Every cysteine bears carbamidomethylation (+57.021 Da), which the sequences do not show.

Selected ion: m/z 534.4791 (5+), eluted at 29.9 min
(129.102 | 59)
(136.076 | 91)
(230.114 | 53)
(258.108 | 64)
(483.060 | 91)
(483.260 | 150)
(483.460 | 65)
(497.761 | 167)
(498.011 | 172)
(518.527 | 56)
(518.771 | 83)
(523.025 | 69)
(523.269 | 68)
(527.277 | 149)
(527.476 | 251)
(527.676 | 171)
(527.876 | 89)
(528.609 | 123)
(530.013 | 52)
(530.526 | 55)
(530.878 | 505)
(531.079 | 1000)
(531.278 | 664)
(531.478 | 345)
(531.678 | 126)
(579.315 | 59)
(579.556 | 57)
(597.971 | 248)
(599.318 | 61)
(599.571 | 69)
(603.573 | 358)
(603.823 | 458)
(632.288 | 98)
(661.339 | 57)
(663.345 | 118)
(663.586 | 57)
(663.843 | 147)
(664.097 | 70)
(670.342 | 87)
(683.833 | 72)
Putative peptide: QEPPKTPVSSLRPEPPETGESHLR, 0.60
Precursor neutral mass: 2667.359 Da
Identified fragments:
(129.102 | 59) ?
(136.076 | 91) ?
(230.114 | 53) a2
(258.108 | 64) b2
(483.060 | 91) y22(5+)
(483.260 | 150) y22(5+) M+1
(483.460 | 65) y22(5+) M+2
(497.761 | 167) ?
(498.011 | 172) ?
(518.527 | 56) ?
(518.771 | 83) ?
(523.025 | 69) ?
(523.269 | 68) ?
(527.277 | 149) ?
(527.476 | 251) ?
(527.676 | 171) ?
(527.876 | 89) ?
(528.609 | 123) ?
(530.013 | 52) ?
(530.526 | 55) ?
(530.878 | 505) parent-H2O(5+)
(531.079 | 1000) parent-NH3(5+)
(531.278 | 664) parent-NH3(5+) M+1
(531.478 | 345) parent-NH3(5+) M+2
(531.678 | 126) parent-NH3(5+) M+3
(579.315 | 59) ?
(579.556 | 57) ?
(597.971 | 248) y16(3+)
(599.318 | 61) ?
(599.571 | 69) ?
(603.573 | 358) ?
(603.823 | 458) ?
(632.288 | 98) ?
(661.339 | 57) ?
(663.345 | 118) y18(3+)
(663.586 | 57) ?
(663.843 | 147) ?
(664.097 | 70) ?
(670.342 | 87) ?
(683.833 | 72) ?

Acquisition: Sample conditions: run type: standard. The fragmentation method was HCD. Origin: chemical peptide synthesis.